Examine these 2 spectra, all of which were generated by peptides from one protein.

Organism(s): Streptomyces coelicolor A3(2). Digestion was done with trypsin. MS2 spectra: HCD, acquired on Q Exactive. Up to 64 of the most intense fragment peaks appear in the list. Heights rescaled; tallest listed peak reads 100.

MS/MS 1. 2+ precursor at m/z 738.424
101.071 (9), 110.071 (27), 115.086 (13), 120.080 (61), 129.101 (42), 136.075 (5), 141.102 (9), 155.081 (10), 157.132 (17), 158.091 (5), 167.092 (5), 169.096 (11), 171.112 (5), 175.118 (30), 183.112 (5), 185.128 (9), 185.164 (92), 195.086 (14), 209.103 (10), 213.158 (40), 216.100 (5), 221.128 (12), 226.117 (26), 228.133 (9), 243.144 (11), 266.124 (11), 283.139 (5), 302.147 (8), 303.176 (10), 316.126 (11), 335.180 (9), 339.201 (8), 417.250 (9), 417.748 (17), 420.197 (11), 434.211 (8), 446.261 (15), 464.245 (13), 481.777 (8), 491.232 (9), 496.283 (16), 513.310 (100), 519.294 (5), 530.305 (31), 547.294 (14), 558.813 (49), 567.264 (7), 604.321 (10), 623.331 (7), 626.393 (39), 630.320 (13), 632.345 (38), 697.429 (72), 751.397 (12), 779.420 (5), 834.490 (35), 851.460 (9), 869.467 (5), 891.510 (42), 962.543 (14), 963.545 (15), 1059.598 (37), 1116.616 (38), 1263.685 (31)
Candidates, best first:
1. VIFGPAGHALPQLR, 99%
Peak labels:
101.071 9 imm. Q
110.071 27 imm. H
115.086 13 unknown
120.080 61 imm. F
129.101 42 unknown
136.075 5 unknown
141.102 9 int. PA-28
155.081 10 int. GP
157.132 17 int. AL-28
158.091 5 y1-17
167.092 5 int. GH-28
169.096 11 int. PA
171.112 5 unknown
175.118 30 y1
183.112 5 unknown
185.128 9 int. AL
185.164 92 a2
195.086 14 int. GH
209.103 10 int. HA
213.158 40 b2
216.100 5 unknown
221.128 12 unknown
226.117 26 int. PQ
228.133 9 unknown
243.144 11 unknown
266.124 11 int. AGH
283.139 5 int. GPAG
302.147 8 int. FGP
303.176 10 unknown
316.126 11 unknown
335.180 9 unknown
339.201 8 int. LPQ
417.250 9 b4
417.748 17 y7^2
420.197 11 unknown
434.211 8 int. PAGHA
446.261 15 y8^2
464.245 13 unknown
481.777 8 y9^2
491.232 9 unknown
496.283 16 b5-18
513.310 100 y4
519.294 5 unknown
530.305 31 y10^2
547.294 14 int. PAGHAL
558.813 49 y11^2
567.264 7 unknown
604.321 10 unknown
623.331 7 unknown
626.393 39 y5
630.320 13 unknown
632.345 38 y12^2
697.429 72 y6
751.397 12 unknown
779.420 5 b8
834.490 35 y7
851.460 9 unknown
869.467 5 unknown
891.510 42 y8
962.543 14 y9
963.545 15 b10
1059.598 37 y10
1116.616 38 y11
1263.685 31 y12

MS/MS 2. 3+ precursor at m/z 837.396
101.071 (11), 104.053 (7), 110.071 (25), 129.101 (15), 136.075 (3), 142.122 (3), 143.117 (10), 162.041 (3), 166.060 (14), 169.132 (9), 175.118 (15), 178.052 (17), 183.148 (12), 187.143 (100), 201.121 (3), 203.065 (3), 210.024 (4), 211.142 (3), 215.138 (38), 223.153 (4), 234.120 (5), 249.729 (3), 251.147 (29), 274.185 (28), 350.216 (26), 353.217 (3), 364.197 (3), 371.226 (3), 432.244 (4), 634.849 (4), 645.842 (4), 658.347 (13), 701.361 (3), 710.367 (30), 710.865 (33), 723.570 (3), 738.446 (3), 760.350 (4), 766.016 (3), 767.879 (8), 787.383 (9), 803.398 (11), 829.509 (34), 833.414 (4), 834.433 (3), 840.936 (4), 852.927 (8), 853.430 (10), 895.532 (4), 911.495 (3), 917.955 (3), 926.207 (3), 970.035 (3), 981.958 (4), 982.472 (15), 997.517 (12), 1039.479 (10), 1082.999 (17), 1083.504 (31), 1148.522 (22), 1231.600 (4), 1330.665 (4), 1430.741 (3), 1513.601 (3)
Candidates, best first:
1. TLMSDEEVADERHPIEASPEVR, 99%
Peak labels:
101.071 11 unknown
104.053 7 imm. M
110.071 25 imm. H
129.101 15 unknown
136.075 3 unknown
142.122 3 unknown
143.117 10 unknown
162.041 3 unknown
166.060 14 unknown
169.132 9 unknown
175.118 15 y1
178.052 17 unknown
183.148 12 int. PI-28
187.143 100 a2
201.121 3 unknown
203.065 3 int. SD
210.024 4 unknown
211.142 3 int. PI
215.138 38 b2
223.153 4 unknown
234.120 5 unknown
249.729 3 unknown
251.147 29 unknown
274.185 28 y2
350.216 26 unknown
353.217 3 unknown
364.197 3 unknown
371.226 3 unknown
432.244 4 unknown
634.849 4 unknown
645.842 4 y11^2
658.347 13 y6
701.361 3 y12-18^2
710.367 30 y12^2
710.865 33 y12^2 iso1
723.570 3 unknown
738.446 3 unknown
760.350 4 unknown
766.016 3 y20^3
767.879 8 y13^2
787.383 9 y7
803.398 11 y14^2
829.509 34 unknown
833.414 4 unknown
834.433 3 unknown
840.936 4 unknown
852.927 8 y15^2
853.430 10 y15^2 iso1
895.532 4 unknown
911.495 3 unknown
917.955 3 unknown
926.207 3 unknown
970.035 3 unknown
981.958 4 unknown
982.472 15 unknown
997.517 12 y9
1039.479 10 y18^2
1082.999 17 y19^2
1083.504 31 y19^2 iso1
1148.522 22 y20^2
1231.600 4 unknown
1330.665 4 unknown
1430.741 3 unknown
1513.601 3 unknown

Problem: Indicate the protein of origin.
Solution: Cytochrome bc1 complex Rieske iron-sulfur subunit (qcrA, Q9X807).

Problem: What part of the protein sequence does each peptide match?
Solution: TLMSDEEVADERHPIEASPEVR (122-143), VIFGPAGHALPQLR (313-326).

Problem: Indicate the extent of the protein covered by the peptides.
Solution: Of the 353 residues in the protein, the peptides cover 36, or 10%.